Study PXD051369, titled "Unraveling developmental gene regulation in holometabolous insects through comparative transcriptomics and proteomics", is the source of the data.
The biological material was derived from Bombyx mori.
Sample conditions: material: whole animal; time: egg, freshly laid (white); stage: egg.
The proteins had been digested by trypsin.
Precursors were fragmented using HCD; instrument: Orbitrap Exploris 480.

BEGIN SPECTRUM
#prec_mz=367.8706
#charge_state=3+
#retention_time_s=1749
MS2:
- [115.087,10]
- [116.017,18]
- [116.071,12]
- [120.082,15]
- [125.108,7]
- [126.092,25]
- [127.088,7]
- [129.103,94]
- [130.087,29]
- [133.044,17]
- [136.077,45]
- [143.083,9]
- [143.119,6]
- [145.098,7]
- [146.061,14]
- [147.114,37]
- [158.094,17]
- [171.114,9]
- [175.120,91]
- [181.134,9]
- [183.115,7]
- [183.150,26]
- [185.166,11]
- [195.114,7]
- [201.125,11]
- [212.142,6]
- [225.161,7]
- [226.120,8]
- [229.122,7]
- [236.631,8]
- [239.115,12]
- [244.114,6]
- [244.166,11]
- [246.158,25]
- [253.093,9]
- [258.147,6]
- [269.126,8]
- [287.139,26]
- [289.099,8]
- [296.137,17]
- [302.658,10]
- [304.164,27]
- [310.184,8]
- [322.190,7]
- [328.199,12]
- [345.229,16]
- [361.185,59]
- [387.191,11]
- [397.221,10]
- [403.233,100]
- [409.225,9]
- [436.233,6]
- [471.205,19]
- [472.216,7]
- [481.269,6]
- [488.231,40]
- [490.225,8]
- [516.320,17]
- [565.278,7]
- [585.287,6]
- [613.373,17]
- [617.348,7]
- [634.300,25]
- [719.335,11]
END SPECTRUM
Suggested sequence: KAQC[+57.0215]PIVER isolated at M+1
Match confidence: 90%
Other contenders: none found
Calculated mass: 1099.5808 Da; Share of listed intensity explained: 35%; Cleavages seen: 6 of 8; Precursor neutral mass: 1100.590 Da (M+1 peak); Stretches of unproven order: K1-Q3
Peak labels:
133.044 → C(cam) immonium
158.094 → y1-NH3
175.120 → y1
183.115 → b2-NH3
287.139 → y2-NH3
304.164 → y2
328.199 → b3
403.233 → y3
471.205 → b4-NH3
488.231 → b4
516.320 → y4
585.287 → b5
613.373 → y5